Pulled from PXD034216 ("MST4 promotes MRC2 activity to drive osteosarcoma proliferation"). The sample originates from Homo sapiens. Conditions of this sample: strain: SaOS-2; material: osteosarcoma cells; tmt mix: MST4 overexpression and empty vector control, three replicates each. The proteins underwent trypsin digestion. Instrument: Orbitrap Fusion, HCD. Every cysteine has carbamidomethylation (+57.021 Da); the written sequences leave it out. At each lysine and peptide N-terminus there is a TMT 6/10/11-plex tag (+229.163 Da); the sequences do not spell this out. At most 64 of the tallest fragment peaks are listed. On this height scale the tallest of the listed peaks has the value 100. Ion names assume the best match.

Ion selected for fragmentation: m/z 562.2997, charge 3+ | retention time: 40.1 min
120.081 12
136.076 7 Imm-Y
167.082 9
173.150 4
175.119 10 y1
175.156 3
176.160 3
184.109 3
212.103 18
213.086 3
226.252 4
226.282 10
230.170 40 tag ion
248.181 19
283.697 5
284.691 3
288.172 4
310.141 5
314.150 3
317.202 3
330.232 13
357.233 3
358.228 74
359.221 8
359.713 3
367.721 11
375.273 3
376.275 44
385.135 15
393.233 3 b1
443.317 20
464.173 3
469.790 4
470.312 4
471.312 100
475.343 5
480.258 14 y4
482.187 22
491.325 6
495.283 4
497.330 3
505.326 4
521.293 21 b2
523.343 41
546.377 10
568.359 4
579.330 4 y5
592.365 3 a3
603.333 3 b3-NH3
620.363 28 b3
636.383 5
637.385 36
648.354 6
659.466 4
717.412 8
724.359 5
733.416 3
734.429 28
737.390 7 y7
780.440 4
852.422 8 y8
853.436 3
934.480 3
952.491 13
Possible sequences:
- YQVNVDGTVAAYR 90%
Elemental formula: C72[13C]4H118N19[15N]O23 | Theoretical neutral mass: 1683.8783 Da | Matched intensity: 19% | Bond coverage: 8 of 12 | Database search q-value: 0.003 | Order not shown by the fragments: N4-V5, G7-T8, A10-Y12